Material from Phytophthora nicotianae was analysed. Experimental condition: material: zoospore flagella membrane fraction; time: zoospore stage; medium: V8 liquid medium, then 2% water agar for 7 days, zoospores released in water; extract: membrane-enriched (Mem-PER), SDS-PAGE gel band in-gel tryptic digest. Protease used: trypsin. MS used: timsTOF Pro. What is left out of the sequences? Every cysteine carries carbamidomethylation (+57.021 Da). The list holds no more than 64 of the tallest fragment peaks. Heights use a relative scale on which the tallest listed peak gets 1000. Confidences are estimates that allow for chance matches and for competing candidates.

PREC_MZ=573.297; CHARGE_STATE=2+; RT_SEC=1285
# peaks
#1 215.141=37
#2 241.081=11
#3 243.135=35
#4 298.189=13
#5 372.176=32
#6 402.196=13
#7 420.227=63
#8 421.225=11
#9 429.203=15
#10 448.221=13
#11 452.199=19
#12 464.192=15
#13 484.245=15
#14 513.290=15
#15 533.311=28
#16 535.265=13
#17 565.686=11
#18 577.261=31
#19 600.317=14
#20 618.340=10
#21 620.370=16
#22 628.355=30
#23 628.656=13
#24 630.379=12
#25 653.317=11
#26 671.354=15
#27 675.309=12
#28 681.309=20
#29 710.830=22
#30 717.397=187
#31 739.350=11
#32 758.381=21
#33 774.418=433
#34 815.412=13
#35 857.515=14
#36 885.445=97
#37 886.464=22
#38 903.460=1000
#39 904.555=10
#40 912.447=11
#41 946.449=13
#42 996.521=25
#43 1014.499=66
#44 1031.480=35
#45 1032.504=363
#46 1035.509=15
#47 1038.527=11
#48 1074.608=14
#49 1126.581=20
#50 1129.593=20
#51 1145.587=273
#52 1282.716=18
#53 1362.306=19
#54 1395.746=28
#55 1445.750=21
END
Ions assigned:
420.227: y3+
533.311: y4+
717.397: y6+
774.418: y7+
903.460: y8+
1032.504: y9+
243.135: b2+
372.176: b3+
429.203: b4+
912.447: b8+
885.445: y8-H2O+
1014.499: y9-H2O+
215.141: a2+
1145.587: prec+
Likeliest peptide: IEEGPSIWSK
Confidence: very strong
Elemental formula: C52H80N12O17
Share of listed intensity explained: 79%
Order not fixed by the main ion series: P5-S6, S9-K10